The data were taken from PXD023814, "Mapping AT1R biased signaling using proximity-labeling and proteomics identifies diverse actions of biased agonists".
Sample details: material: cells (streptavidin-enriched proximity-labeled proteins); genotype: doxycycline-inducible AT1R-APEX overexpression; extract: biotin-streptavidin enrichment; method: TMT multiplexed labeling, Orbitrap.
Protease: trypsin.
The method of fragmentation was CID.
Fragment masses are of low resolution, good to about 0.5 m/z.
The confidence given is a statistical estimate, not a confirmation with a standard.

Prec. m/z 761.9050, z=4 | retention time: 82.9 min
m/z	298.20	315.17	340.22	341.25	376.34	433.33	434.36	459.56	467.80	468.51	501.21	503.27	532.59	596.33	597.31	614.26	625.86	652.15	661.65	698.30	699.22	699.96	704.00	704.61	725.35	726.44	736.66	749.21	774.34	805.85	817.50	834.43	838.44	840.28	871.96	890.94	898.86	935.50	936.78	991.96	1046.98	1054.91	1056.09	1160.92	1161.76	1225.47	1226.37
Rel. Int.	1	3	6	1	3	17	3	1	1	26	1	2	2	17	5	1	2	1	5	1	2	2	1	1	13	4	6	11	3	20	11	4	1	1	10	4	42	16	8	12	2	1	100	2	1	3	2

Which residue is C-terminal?
Lysine (K)

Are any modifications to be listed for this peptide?
Yes, this peptide has a TMT 6/10/11-plex tag on the N-terminus and a TMT 6/10/11-plex tag on K22.

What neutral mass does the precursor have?
Mass (neutral) 3043.591 Da, computed as (m/z − 1.00728) × 4.

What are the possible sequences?
1. (+229.16)-DPDVNMLHVFVLGEWQPIEYGK(+229.16) [99%]

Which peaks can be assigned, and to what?
898.86 b14 2+, 468.51 y6 2+, 805.85 b12 2+, 596.33 y3, 433.33 y2, 935.50 y6, 725.35 y4, 991.96 b15 2+, 749.21 b11 2+, 597.31 y3 iso1, 834.43 b13 2+, 726.44 y4 iso1, 376.34 y1, 434.36 y2 iso1, 838.44 y5

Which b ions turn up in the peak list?
b11, b12, b13, b14 and b15.